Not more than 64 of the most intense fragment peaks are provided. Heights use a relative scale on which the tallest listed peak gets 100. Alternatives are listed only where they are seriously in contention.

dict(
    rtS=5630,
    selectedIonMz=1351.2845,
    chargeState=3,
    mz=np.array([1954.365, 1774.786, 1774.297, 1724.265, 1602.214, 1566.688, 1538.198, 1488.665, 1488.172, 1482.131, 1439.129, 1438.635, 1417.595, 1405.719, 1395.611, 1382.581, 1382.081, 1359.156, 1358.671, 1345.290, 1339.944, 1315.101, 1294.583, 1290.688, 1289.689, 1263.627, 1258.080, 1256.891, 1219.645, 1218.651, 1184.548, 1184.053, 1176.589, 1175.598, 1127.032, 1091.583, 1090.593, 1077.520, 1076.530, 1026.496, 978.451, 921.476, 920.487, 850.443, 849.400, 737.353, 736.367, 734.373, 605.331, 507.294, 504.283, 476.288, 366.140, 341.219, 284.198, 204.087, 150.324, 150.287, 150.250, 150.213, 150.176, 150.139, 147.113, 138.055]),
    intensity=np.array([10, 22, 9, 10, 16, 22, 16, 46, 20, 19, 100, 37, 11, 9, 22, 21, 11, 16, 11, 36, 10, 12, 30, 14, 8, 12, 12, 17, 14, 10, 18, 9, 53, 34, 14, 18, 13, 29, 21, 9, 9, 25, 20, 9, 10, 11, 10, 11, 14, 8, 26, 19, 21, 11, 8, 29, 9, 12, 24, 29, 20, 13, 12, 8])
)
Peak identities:
  1439.13 y27++
  1488.67 y28++
  1345.29 prec-H2O+++
  1175.60 b11
  1294.58 y36+++
  504.28 b5
  921.48 y8
  1395.61 y26++
  1774.79 y33++
  1076.53 b10
  476.29 a5
  1184.55 y23++
  1091.58 y10
  1256.89 y35+++
  1538.20 y29++
  1602.21 y30++
  1290.69 y13
  1219.65 y12
  1127.03 y22++
  605.33 b6
  147.11 y1
  1258.08 y24++
  734.37 b7
  737.35 y6
  341.22 b4
  1724.27 y32++
  849.40 b8
  850.44 y7
  1026.50 y20++
  1405.72 y14
  284.20 b3
  507.29 y4
Proposed sequence: GILGYTEDQVVSC[+57.0215]DFN[+0.9840]SNSHSSTFDAGAGIALN[+0.9840]DNFVK
Posterior probability: 0.55
Lower-ranked matches: GILGYTEDQ[+0.9840]VVSC[+57.0215]DFNSNSHSSTFDAGAGIALN[+0.9840]DNFVK [0.25]; GILGYTEDQVVSC[+57.0215]DFNSN[+0.9840]SHSSTFDAGAGIALN[+0.9840]DNFVK [0.05]; GILGYTEDQVVSC[+57.0215]DFN[+0.9840]SN[+0.9840]SHSSTFDAGAGIALNDNFVK [0.05]
The doubt is over which residue is modified.

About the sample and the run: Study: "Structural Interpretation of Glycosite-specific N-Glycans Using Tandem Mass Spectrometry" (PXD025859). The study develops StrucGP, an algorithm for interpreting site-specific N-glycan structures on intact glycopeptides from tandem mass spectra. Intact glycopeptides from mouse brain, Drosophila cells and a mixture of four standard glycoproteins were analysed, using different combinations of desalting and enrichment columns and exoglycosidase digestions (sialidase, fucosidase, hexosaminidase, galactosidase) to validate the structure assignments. The sample: organism: Mus musculus; material: brain; treatment: sialidase. The enzyme used for digestion was trypsin. Instrument: Orbitrap Fusion Lumos, HCD.